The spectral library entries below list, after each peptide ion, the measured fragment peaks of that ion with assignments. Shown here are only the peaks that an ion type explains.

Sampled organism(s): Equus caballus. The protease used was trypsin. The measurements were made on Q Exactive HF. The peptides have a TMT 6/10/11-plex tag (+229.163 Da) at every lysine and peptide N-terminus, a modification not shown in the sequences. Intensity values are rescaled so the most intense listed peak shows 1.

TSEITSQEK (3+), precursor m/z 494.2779
[
216.098 <0.068> "internal SQ";
230.170 <0.206> "intact tag";
308.187 <0.062> "y3-H2O++";
331.218 <0.063> "b1+";
376.275 <0.537> "y1+";
400.239 <0.033> "b2-H2O+";
418.250 <0.118> "b2+";
487.307 <0.056> "y2-H2O+";
505.318 <0.467> "y2+";
519.297 <0.173> "a3+";
529.282 <0.053> "b3-H2O+";
547.292 <1.000> "b3+";
616.350 <0.177> "y3-NH3+";
632.383 <0.089> "a4+";
633.377 <0.139> "y3+";
660.376 <0.331> "b4+";
720.408 <0.135> "y4+";
743.412 <0.110> "b5-H2O+";
761.426 <0.104> "b5+";
830.448 <0.048> "b6-H2O+"
]
Certainty: confident

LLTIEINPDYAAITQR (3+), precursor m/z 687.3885
[
136.076 <0.170> "imm Y";
175.119 <0.245> "y1+";
185.092 <0.118> "internal PD-CO";
213.087 <0.361> "internal PD";
230.170 <0.235> "intact tag";
315.259 <0.070> "a1+";
343.254 <0.227> "b1+";
376.150 <0.097> "internal PDY";
387.198 <0.087> "y3-NH3+";
404.225 <0.148> "y3+";
456.338 <0.245> "b2+";
517.309 <0.132> "y4+";
518.224 <0.095> "internal PDYAA";
539.375 <0.142> "b3-H2O+";
557.386 <0.586> "b3+";
588.346 <0.284> "y5+";
652.459 <0.110> "b4-H2O+";
659.383 <0.298> "y6+";
670.470 <0.421> "b4+";
771.518 <0.113> "a5+";
799.512 <1.000> "b5+";
822.446 <0.406> "y7+";
912.596 <0.158> "b6+";
937.473 <0.204> "y8+";
1026.639 <0.110> "b7+";
1034.526 <0.467> "y9+";
1148.570 <0.089> "y10+"
]
Certainty: confident

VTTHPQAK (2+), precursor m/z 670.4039
[
110.072 <0.091> "imm H";
230.170 <0.465> "intact tag";
301.243 <0.164> "a1+";
329.238 <0.226> "b1+";
336.716 <0.028> "y4++";
340.161 <0.026> "internal TTH";
376.276 <0.150> "y1+";
405.246 <0.028> "y5++";
430.286 <0.145> "b2+";
447.313 <0.173> "y2+";
503.339 <0.055> "a3+";
513.323 <0.075> "b3-H2O+";
531.334 <0.247> "b3+";
575.372 <0.091> "y3+";
640.398 <0.224> "a4+";
650.382 <0.060> "b4-H2O+";
661.404 <0.041> "prec-H2O++";
668.393 <0.289> "b4+";
672.424 <1.000> "y4+";
809.482 <0.067> "y5+";
893.503 <0.039> "b6+";
910.531 <0.049> "y6+";
964.541 <0.027> "b7+";
1011.578 <0.116> "y7+"
]
Certainty: confident

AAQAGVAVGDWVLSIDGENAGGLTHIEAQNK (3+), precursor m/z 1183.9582
[
110.072 <0.200> "imm H";
159.092 <0.874> "imm W";
230.170 <0.555> "intact tag";
273.212 <0.106> "a1+";
301.207 <0.201> "b1+";
343.161 <0.123> "internal AVGD";
372.244 <0.228> "b2+";
376.276 <0.223> "y1+";
458.203 <0.105> "internal VGDW";
490.319 <0.278> "y2+";
500.303 <0.350> "b3+";
534.804 <0.134> "y7++";
571.340 <0.278> "b4+";
618.377 <0.210> "y3+";
628.365 <0.337> "b5+";
689.414 <0.423> "y4+";
699.435 <0.167> "a6+";
727.430 <0.669> "b6+";
798.467 <0.728> "b7+";
818.457 <0.676> "y5+";
897.536 <0.547> "b8+";
931.541 <0.461> "y6+";
1068.600 <0.297> "y7+";
1069.586 <1.000> "b10+";
1169.648 <0.258> "y8+";
1255.663 <0.270> "b11+";
1354.733 <0.256> "b12+";
1396.776 <0.193> "y11+";
1467.815 <0.236> "b13+";
1468.818 <0.242> "b13+ M+1";
1767.925 <0.123> "y15+";
1768.923 <0.149> "y15+ M+1";
1882.946 <0.120> "y16+";
1883.951 <0.159> "y16+ M+1"
]
Certainty: confident